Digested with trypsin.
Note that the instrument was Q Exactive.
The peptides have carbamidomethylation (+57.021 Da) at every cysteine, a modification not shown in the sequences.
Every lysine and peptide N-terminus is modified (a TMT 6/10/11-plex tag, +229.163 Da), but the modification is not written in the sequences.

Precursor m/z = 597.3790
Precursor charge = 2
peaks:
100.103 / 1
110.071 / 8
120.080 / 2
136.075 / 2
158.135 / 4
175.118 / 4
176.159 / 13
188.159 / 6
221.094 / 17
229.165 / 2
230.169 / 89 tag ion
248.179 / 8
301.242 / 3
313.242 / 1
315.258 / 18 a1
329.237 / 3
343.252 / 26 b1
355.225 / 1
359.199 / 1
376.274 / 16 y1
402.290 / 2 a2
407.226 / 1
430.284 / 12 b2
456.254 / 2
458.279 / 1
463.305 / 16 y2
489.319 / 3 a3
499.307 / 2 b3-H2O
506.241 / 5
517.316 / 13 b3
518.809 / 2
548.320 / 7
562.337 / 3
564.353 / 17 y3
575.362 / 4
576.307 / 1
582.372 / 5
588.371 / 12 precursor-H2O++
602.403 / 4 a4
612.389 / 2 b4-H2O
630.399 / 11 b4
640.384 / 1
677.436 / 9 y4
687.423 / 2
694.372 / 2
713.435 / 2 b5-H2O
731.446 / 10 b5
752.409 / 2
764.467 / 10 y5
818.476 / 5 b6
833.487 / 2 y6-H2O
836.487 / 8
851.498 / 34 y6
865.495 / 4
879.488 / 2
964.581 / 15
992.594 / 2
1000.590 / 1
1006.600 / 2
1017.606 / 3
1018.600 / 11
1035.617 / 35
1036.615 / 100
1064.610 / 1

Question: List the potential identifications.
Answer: LSSLTSK
Confidence in the match: very high, 99%